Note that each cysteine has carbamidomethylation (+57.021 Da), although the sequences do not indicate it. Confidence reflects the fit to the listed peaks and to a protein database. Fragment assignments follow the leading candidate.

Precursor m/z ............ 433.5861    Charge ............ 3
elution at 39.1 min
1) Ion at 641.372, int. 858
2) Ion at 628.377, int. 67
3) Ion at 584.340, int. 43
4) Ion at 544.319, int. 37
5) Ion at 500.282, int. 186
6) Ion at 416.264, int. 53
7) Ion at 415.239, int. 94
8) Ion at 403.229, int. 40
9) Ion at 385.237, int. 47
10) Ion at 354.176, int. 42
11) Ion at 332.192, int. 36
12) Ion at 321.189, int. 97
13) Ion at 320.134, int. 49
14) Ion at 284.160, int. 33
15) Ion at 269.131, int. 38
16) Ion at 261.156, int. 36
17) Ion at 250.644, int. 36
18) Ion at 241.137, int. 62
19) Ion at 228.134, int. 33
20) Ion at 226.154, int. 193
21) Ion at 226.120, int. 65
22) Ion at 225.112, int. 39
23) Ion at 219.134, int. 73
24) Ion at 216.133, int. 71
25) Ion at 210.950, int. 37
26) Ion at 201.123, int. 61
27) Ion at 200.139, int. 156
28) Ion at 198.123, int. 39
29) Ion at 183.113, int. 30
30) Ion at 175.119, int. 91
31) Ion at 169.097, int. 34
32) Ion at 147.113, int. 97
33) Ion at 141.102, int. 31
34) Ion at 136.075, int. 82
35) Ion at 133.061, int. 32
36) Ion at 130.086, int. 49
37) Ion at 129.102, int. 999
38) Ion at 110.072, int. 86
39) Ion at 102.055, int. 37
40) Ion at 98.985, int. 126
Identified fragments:
y1 147.11
y2 261.16
y3 332.19
y4 403.23
y5 500.28
y5++ 250.64
y6 628.38
b5 584.34
y1-H2O 129.10
y1-NH3 130.09
b2-NH3 226.12
b4-H2O++ 226.15
b5-NH3++ 284.16
int PAAN 354.18
Putative peptide: KNILDSKPAANK (0.99)
Modifications: none; Formula: C56H99N17O18; Calculated mass: 1297.7354 Da; Precursor error: +0.8 ppm; Bonds covered: 7 of 11; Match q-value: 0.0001; Protein: Coronin-1C (Coro1c, Q9WUM4); Neutral mass: 1297.736 Da

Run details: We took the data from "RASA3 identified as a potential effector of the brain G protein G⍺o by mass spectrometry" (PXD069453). This one is from Mus musculus. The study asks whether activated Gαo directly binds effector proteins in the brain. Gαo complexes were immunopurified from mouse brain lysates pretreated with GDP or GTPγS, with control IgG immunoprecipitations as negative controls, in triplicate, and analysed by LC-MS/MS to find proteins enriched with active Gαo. Experimental condition: material: whole brain lysate immunoprecipitate; treatment: control IgG IP; extract: gel plug in-gel tryptic digest. Protease used: trypsin. Note that the instrument was Q Exactive Plus.